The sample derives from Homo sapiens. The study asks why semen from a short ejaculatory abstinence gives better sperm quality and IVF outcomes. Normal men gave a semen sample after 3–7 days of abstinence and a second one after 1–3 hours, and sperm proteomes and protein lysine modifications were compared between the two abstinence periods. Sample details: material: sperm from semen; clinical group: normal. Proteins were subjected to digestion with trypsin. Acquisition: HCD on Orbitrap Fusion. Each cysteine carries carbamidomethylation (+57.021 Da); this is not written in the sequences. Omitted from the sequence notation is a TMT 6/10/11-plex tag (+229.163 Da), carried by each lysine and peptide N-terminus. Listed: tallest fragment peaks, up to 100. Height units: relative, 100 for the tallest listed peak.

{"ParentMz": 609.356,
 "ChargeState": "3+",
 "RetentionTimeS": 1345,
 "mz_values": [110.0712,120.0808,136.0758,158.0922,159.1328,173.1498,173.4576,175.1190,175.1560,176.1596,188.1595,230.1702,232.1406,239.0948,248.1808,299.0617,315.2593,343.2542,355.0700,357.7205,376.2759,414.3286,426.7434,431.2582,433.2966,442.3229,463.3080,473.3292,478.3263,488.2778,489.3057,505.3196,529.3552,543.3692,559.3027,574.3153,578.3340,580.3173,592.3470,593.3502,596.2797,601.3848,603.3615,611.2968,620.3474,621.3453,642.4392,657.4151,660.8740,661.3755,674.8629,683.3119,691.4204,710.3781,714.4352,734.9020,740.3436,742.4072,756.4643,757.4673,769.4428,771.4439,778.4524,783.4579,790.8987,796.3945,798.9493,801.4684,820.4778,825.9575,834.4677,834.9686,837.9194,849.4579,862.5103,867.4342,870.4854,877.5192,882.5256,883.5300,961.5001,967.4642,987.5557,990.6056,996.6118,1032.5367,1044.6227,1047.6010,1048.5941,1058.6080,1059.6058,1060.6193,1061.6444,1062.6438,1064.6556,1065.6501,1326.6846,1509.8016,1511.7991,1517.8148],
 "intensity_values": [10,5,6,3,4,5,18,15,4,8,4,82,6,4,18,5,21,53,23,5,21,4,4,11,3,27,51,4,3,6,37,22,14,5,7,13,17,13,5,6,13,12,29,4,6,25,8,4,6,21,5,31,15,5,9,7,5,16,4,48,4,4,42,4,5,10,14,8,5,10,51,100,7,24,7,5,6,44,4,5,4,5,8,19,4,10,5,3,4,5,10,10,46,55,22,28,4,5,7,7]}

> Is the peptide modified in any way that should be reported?
No reportable modification.

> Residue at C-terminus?
That is lysine (K).

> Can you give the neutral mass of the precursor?
The neutral mass is 1825.046 Da, from (m/z − 1.00728) × 3.

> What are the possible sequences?
LYDLDKDEK
Assignment confidence: almost certain, 99%
Competing matches: none in contention

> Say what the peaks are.
136.0758 [immonium Y] | 230.1702 [whole tag] | 315.2593 [a1] | 343.2542 [b1] | 376.2759 [y1] | 478.3263 [a2] | 489.3057 [y4 2+] | 505.3196 [y2] | 593.3502 [a3] | 603.3615 [y6 2+] | 620.3474 [y3] | 621.3453 [b3] | 660.8740 [y7 2+] | 661.3755 [b7 2+] | 742.4072 [y8 2+] | 849.4579 [b5]

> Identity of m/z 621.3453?
m/z 621.3453 = b3; the first 3 residues (LYD), charge 1+.